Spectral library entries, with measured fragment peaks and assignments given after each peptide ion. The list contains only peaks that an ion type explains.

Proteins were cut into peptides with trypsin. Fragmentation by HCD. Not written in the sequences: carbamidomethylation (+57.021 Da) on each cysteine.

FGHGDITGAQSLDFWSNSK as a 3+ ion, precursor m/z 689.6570
147.112 25 y1
159.091 34 Imm-W
230.113 29 internal TGA
234.145 23 y2
348.190 33 y3
435.221 79 y4
514.206 25 b5
527.244 13 b11-H2O 2+
536.245 12 b11 2+
621.291 52 y5
627.290 33 b6
710.319 23 b7-H2O
785.354 56 b8
838.389 14 b9-H2O
856.395 53 b9
883.392 100 y7
996.471 12 y8
1054.478 13 b11-NH3
1083.504 53 y9
Reliability: 99%

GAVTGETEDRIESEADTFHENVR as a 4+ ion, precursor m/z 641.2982
159.076 22 internal TG
173.128 18 internal VT-CO
175.119 20 y1
183.113 22 internal VT-H2O
187.070 6 internal GE
201.123 26 internal VT
217.082 6 internal ES
228.134 25 b3
288.118 17 internal TGE
327.669 59 y5 2+
329.179 16 b4
388.231 23 y3
401.203 18 y6 2+
451.725 25 y7 2+
517.273 57 y4
544.761 16 y9 2+
568.278 9 y14 3+
637.300 6 y5-NH3
654.330 89 y5
683.316 19 y17 3+
683.647 32 y17 3+ isotope
726.333 14 y18 3+
745.334 100 b8
779.017 96 y20 3+
801.394 39 y6
851.913 8 y14 2+
852.411 10 y14 2+ isotope
902.442 40 y7
1017.467 33 y8
1024.476 30 y17 2+
1088.509 17 y9
1088.995 9 y18 2+
1089.505 20 y18 2+ isotope
1117.497 14 y19 2+
1217.538 5 y10
1433.615 19 y12
Reliability: 99%

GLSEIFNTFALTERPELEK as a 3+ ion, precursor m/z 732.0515
143.118 100 a2
147.113 20 y1
171.113 55 b2
189.087 26 internal SE-CO
199.071 17 internal SE-H2O
215.139 13 internal LT
216.098 16 internal NT
217.081 70 internal SE
233.165 15 internal IF-CO
240.134 33 b3-H2O
258.145 34 b3
261.159 9 internal IF
262.118 21 internal FN
276.155 12 y2
312.155 9 internal LSE-H2O
320.161 7 internal TFA
330.165 28 internal LSE
345.154 18 internal FNT-H2O
359.194 9 a4
363.166 23 internal FNT
369.177 42 b4-H2O
387.188 32 b4
389.241 11 y3
434.203 9 internal NTFA
472.276 11 a5
482.259 9 b5-H2O
500.273 8 b5
501.273 9 y8 2+
593.327 10 y10 2+
615.332 20 y5
666.861 28 y11 2+
708.376 12 y12-H2O 2+
717.386 24 y12 2+
717.884 25 y12 2+ isotope
765.405 11 y13-H2O 2+
765.896 14 y13-NH3 2+
771.432 20 y6
774.404 49 y13 2+
838.937 9 b15 2+
839.432 24 y14-NH3 2+
847.940 96 y14 2+
900.475 23 y7
904.483 31 y15 2+
969.009 9 y16 2+
969.512 13 y16 2+ isotope
1001.524 71 y8
1012.525 23 y17 2+
1114.609 63 y9
1185.643 90 y10
1332.714 53 y11
1433.763 28 y12
1547.819 22 y13
1694.861 8 y14
Reliability: 99%